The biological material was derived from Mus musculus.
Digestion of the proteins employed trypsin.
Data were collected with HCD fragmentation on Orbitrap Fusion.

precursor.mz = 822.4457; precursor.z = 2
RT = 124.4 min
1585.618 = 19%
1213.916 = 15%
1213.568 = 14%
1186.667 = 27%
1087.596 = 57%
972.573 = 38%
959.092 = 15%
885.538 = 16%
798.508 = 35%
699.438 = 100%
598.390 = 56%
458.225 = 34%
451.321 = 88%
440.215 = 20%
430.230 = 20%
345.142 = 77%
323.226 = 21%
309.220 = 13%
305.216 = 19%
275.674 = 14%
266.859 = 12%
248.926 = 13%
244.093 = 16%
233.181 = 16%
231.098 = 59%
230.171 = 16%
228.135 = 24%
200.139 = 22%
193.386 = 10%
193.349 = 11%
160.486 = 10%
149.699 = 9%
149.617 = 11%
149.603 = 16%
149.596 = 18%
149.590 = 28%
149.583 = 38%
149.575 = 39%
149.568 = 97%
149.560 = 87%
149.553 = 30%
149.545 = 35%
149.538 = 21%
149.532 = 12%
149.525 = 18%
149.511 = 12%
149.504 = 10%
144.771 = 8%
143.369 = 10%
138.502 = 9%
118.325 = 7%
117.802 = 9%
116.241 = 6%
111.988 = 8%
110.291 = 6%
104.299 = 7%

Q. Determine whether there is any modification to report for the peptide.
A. Yes, a TMTpro tag on K12.

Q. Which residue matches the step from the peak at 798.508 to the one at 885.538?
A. The two peaks differ by 87.030; this matches serine (S), residue mass 87.032.

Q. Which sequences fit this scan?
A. TENLVDSSVTFK[TMTpro]
Estimated confidence: secure
Other contenders: none in contention

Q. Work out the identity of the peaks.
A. {"699.438": "y3", "451.321": "y1", "345.142": "b3", "231.098": "b2", "1087.596": "y7", "598.390": "y2", "972.573": "y6", "798.508": "y4", "458.225": "b4", "1186.667": "y8", "228.135": "int. NL", "200.139": "int. NL-CO", "430.230": "a4", "440.215": "b4-H2O", "305.216": "intact tag", "244.093": "int. EN", "885.538": "y5"}

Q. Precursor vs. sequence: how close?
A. Against the calculated m/z of 822.4442, the error is +1.8 ppm.